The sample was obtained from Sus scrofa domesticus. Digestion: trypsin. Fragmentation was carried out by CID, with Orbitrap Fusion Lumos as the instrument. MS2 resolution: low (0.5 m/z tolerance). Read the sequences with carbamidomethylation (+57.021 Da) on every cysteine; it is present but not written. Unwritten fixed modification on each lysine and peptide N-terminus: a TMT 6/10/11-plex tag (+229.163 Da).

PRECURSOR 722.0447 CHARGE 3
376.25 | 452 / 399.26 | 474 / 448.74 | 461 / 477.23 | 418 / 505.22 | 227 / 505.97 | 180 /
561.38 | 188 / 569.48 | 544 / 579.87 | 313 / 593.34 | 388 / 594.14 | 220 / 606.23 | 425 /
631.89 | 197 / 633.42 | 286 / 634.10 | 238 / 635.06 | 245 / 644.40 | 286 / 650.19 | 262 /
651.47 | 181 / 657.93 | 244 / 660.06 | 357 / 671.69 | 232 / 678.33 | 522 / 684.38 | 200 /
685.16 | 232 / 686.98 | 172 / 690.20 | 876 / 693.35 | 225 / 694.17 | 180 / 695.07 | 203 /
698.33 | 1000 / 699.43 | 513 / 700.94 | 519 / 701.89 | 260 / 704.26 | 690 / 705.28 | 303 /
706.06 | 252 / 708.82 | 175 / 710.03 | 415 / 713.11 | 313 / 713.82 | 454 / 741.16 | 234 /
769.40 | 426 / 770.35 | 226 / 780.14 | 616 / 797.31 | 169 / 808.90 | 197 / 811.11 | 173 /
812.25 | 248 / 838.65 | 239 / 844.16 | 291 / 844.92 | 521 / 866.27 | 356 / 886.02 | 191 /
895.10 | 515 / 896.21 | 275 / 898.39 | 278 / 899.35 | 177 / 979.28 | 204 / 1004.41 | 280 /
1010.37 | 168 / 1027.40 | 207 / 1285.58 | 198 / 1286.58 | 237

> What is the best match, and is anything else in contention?
EDSVHVLQEEYETK
Est. probability: 0.99

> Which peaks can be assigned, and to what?
b10++ (698.33) | b11++ (780.14) | b8++ (569.48) | b13++ (895.10) | b5++ (399.26) | b6++ (448.74) | y1 (376.25) | y4 (769.40) | y3 (606.23) | y2 (477.23) | y5 (898.39) | y8++ (635.06) | b9++ (634.10) | b7++ (505.22) | y4 13C (770.35) | y6 (1027.40) | y9++ (684.38) | b13-H2O++ (886.02) | b3 (561.38) | y5 13C (899.35) | b5 (797.31) | y6-NH3 (1010.37)

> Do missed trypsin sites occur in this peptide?
None present.

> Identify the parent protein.
Golgin A4 (GOLGA4, A0A0B8RZJ6), residues 954 to 967.